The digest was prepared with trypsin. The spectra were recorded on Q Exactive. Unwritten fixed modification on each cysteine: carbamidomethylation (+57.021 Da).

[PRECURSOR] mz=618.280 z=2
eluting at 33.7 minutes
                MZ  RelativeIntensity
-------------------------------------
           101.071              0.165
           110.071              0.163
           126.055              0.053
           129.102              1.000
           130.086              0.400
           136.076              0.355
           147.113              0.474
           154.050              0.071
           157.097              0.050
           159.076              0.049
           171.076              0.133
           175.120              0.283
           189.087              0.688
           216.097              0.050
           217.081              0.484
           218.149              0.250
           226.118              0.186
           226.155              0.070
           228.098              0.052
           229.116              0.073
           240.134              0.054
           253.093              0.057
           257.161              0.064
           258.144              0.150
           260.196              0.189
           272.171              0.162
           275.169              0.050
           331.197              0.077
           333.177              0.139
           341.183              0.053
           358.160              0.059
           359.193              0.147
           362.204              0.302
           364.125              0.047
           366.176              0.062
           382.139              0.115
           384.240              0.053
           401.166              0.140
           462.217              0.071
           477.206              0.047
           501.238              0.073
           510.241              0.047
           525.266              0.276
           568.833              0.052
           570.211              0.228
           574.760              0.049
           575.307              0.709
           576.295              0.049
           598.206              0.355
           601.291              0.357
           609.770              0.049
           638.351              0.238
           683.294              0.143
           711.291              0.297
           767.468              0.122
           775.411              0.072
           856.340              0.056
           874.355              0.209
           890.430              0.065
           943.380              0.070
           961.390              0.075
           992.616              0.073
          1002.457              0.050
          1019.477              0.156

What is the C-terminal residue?
K, lysine.

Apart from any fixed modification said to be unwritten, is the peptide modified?
No, nothing to report.

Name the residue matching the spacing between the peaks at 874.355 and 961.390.
Taking the difference yields 87.035, in agreement with serine (S), residue mass 87.032.

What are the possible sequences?
SEEDHLYSQK - 99%

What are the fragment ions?
y1-H2O at 129.10, a2 at 189.09, b2 at 217.08, y1 at 147.11, y1-NH3 at 130.09, b5 at 598.21, Y immonium at 136.08, y3 at 362.20, b6 at 711.29, y4 at 525.27, y5 at 638.35, a5 at 570.21, b7 at 874.36, Q immonium at 101.07, H immonium at 110.07, y8 at 1019.48, y2-NH3 at 258.14, a6 at 683.29, b8 at 961.39, y8-H2O^2 at 501.24, y6 at 775.41, b8-H2O at 943.38, y7 at 890.43, y2-H2O at 257.16, internal DHL at 366.18, internal DH at 253.09, b7-H2O at 856.34, y8-NH3 at 1002.46, internal SQ at 216.10, y2 at 275.17, parent-NH3^2 at 609.77, y9^2 at 574.76, y8^2 at 510.24